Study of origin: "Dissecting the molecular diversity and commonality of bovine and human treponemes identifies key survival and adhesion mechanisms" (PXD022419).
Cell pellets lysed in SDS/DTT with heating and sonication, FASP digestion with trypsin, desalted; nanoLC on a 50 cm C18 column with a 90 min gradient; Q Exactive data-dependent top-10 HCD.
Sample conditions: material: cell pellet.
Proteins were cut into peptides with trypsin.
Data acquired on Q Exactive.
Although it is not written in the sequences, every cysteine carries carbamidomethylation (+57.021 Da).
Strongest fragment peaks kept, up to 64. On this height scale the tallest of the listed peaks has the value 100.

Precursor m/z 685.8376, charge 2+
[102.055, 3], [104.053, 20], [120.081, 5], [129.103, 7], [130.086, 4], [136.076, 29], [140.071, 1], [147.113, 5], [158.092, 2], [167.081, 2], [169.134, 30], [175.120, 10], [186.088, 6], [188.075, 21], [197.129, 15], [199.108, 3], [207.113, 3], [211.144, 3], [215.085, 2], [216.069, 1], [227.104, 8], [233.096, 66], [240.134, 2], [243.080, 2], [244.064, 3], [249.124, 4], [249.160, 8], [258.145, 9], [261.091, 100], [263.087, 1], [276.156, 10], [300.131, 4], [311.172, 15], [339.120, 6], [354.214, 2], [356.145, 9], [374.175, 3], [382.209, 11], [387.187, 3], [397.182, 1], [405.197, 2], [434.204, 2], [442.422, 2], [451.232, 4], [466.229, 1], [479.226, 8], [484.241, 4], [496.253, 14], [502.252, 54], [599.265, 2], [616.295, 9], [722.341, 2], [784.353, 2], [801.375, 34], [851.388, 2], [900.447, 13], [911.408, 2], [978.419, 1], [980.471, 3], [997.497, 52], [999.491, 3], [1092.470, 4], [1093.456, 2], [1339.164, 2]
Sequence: MEIPVNANPEEK
Confidence: 0.99
Mods: none; Elemental formula: C58H95N15O21S; Calculated monoisotopic mass: 1369.6548 Da; Intensity explained: 80%; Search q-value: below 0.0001; Neutral mass: 1369.661 Da; Residues whose order the peaks leave open: M1-E2, N6-A7
Explained peaks: 102.055 -> E immonium; 104.053 -> M immonium; 129.103 -> y1-H2O; 130.086 -> y1-NH3; 147.113 -> y1; 158.092 -> int NA-CO; 169.134 -> int PV-CO; 186.088 -> int NA; 197.129 -> int PV; 199.108 -> int PE-CO; 211.144 -> int IP; 227.104 -> int PE; 233.096 -> a2; 243.080 -> b2-H2O; 258.145 -> y2-H2O; 261.091 -> b2; 276.156 -> y2; 300.131 -> int NAN; 311.172 -> int PVN; 356.145 -> int PEE; 374.175 -> b3; 382.209 -> int PVNA; 387.187 -> y3-H2O; 397.182 -> int NANP; 405.197 -> y3; 484.241 -> y4-H2O; 496.253 -> int PVNAN; 502.252 -> y4; 599.265 -> y5-NH3; 616.295 -> y5; 784.353 -> y7-NH3; 801.375 -> y7; 900.447 -> y8; 980.471 -> y9-NH3; 997.497 -> y9